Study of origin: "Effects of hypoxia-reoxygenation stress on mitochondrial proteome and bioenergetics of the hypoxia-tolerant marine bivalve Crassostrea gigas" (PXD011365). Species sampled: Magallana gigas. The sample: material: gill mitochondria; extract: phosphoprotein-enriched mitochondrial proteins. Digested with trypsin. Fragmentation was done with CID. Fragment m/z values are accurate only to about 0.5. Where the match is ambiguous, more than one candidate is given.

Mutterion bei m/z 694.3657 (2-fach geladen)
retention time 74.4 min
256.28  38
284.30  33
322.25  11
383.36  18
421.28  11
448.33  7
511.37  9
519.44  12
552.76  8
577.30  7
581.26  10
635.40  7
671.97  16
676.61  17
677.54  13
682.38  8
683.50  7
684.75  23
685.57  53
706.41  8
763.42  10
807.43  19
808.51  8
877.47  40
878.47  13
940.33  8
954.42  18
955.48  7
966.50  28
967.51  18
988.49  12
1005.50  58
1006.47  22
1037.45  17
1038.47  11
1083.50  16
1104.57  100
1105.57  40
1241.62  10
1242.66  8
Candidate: [+57.0215]-LLVQNQDEMLK
Assignment confidence: 60%
Fragment assignments:
256.28  38 [a2]
284.30  33 [b2]
322.25  11 [none]
383.36  18 [b3]
421.28  11 [none]
448.33  7 [none]
511.37  9 [b4]
519.44  12 [none]
552.76  8 [y9^2+]
577.30  7 [none]
581.26  10 [none]
635.40  7 [y5]
671.97  16 [none]
676.61  17 [none]
677.54  13 [none]
682.38  8 [none]
683.50  7 [none]
684.75  23 [none]
685.57  53 [precursor-18^2+]
706.41  8 [none]
763.42  10 [y6]
807.43  19 [none]
808.51  8 [none]
877.47  40 [y7]
878.47  13 [y7 isotope]
940.33  8 [none]
954.42  18 [none]
955.48  7 [none]
966.50  28 [none]
967.51  18 [none]
988.49  12 [y8-17]
1005.50  58 [y8]
1006.47  22 [y8 isotope]
1037.45  17 [none]
1038.47  11 [none]
1083.50  16 [none]
1104.57  100 [y9]
1105.57  40 [y9 isotope]
1241.62  10 [b10]
1242.66  8 [b10 isotope]